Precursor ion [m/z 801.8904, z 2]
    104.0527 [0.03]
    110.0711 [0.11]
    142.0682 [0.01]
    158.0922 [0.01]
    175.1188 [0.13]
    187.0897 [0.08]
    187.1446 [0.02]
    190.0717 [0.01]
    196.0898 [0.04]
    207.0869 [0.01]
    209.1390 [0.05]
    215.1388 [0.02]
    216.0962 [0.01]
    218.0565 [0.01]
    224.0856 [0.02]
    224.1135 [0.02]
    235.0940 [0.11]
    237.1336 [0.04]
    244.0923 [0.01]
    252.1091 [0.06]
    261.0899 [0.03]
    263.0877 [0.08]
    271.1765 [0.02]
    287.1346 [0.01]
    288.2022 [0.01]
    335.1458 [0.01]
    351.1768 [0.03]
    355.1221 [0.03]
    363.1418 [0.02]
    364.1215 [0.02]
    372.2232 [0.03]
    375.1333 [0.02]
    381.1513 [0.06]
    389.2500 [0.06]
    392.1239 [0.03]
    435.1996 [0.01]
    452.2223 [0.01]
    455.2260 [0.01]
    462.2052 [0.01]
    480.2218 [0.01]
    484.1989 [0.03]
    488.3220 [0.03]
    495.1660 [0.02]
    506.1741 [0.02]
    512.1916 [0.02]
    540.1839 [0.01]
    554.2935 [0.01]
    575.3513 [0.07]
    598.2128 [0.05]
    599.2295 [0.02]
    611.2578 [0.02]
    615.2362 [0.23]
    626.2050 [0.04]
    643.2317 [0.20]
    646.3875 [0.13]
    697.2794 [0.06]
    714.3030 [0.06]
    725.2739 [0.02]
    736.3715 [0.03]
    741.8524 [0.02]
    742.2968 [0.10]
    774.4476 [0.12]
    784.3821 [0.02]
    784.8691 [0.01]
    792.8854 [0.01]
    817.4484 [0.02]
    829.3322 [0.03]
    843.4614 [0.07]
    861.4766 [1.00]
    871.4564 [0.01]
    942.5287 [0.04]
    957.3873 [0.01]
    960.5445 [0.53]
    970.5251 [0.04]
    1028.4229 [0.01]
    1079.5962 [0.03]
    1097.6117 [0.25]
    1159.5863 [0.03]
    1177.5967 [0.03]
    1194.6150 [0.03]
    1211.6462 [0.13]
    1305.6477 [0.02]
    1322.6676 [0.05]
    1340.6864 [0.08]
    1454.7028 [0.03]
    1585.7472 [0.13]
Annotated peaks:
imm. M: 104.0527
imm. H: 110.0711
y_1-NH3: 158.0922
y_1: 175.1188
int(TI-CO): 187.1446
int(HV-CO): 209.1390
int(TI): 215.1388
int(SQ): 216.0962
int(NH-CO): 224.1135
a_2: 235.0940
int(HV): 237.1336
int(EN): 244.0923
int(NH): 252.1091
int(ME): 261.0899
b_2: 263.0877
y_2-NH3: 271.1765
int(SQA): 287.1346
y_2: 288.2022
int(NHV): 351.1768
int(ENH-H2O): 363.1418
y_3-NH3: 372.2232
int(MEN): 375.1333
int(ENH): 381.1513
y_3: 389.2500
b_3: 392.1239
int(HVSQ): 452.2223
int(ENHV): 480.2218
y_4: 488.3220
b_4: 506.1741
int(MENH): 512.1916
y_5: 575.3513
a_5: 615.2362
b_5-NH3: 626.2050
b_5: 643.2317
y_6: 646.3875
a_6: 714.3030
b_6-NH3: 725.2739
y_13^2: 736.3715
b_6: 742.2968
y_7: 774.4476
precursor-H2O^2: 792.8854
b_7: 829.3322
y_8-H2O: 843.4614
y_8: 861.4766
y_9-H2O: 942.5287
b_8: 957.3873
y_9: 960.5445
b_9: 1028.4229
y_10-H2O: 1079.5962
y_10: 1097.6117
y_11-NH3: 1194.6150
y_11: 1211.6462
y_12-H2O: 1322.6676
y_12: 1340.6864
y_13-NH3: 1454.7028
Matches:
- MMENHVSQASVTIR (0.99)
Theoretical neutral mass: 1601.7654 Da | Mass error: +0.5 ppm | Backbone bonds with an ion: 13 of 13 | Order not shown by the fragments: none

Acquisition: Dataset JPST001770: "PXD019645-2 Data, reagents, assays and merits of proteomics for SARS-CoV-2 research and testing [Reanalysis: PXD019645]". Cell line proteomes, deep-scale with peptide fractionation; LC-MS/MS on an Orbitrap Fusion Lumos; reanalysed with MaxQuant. Peptides were produced with trypsin as the protease. Analysis was carried out on Orbitrap Fusion Lumos.